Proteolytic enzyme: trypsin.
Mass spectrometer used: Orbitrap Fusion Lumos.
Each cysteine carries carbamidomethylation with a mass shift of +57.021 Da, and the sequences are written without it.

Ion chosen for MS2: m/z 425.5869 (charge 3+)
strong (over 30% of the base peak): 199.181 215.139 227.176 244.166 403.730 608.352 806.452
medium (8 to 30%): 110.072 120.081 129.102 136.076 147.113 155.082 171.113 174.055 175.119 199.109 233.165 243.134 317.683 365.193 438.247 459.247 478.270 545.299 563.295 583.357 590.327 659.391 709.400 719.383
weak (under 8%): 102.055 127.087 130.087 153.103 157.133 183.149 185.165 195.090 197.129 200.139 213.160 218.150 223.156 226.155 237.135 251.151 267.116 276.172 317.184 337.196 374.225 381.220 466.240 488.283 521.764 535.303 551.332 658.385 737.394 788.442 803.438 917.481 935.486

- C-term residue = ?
  Lysine, i.e. K.

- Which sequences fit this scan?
  LIIEPTGLGHPK
Posterior probability: 99%

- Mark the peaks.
  a2 at 199.181, y8 at 806.452, y8++ at 403.730, y2 at 244.166, y6 at 608.352, int IE-CO at 215.139, b2 at 227.176, imm(H) at 110.072, y7 at 709.400, y4 at 438.247, int PTGLGH at 563.295, int IE at 243.134, y1-H2O at 129.102, int GLGH at 365.193, int GL at 171.113, y1 at 147.113, int PT at 199.109, y9-H2O++ at 459.247, y8-H2O at 788.442, y5 at 551.332, imm(E) at 102.055, y1-NH3 at 130.087, y2-H2O at 226.155, y5++ at 276.172, int GH at 195.090, y9-H2O at 917.481